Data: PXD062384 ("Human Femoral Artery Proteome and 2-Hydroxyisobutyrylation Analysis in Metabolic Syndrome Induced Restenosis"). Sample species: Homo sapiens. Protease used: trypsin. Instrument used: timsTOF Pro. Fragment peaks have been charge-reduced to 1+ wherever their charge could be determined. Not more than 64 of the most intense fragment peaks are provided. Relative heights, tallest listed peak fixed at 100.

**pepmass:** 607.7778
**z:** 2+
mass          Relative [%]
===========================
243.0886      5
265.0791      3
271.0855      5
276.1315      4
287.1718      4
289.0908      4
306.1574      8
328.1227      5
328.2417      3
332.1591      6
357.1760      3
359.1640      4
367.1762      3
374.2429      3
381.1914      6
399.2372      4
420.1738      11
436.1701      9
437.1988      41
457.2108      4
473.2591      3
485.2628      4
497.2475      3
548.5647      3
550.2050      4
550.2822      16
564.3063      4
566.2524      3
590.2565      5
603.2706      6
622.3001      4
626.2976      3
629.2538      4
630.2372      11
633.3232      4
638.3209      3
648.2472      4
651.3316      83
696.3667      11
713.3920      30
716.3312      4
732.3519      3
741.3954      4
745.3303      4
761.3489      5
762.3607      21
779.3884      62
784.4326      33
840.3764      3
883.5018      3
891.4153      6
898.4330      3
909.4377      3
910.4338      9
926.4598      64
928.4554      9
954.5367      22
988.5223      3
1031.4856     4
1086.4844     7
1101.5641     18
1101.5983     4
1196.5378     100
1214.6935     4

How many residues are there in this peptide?
Length: 9 residues.

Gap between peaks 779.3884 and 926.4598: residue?
Here the gap is 147.0714, a match for phenylalanine (F) with its residue mass of 147.0684.

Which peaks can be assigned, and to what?
651.3316 y5+
926.4598 y7+
779.3884 y6+
437.1988 y3+
762.3607 y6-NH3+
550.2822 y4+
420.1738 y3-NH3+
436.1701 b3+
306.1574 y2+
1086.4844 y8+
381.1914 y6-H2O++
271.0855 b2-H2O+
633.3232 y5-H2O+
648.2472 b5-NH3+
276.1315 int(FQ)
289.0908 b2+
909.4377 y7-NH3+

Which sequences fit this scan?
1. QC[Carbamidomethyl]FQTIMMR | high, 99%

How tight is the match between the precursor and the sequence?
m/z calculated: 607.7776. Resulting error: +0.4 ppm.

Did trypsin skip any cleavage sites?
None.

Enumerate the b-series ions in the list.
b2 and b3.

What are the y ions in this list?
y2, y3, y4, y5, y6, y7 and y8.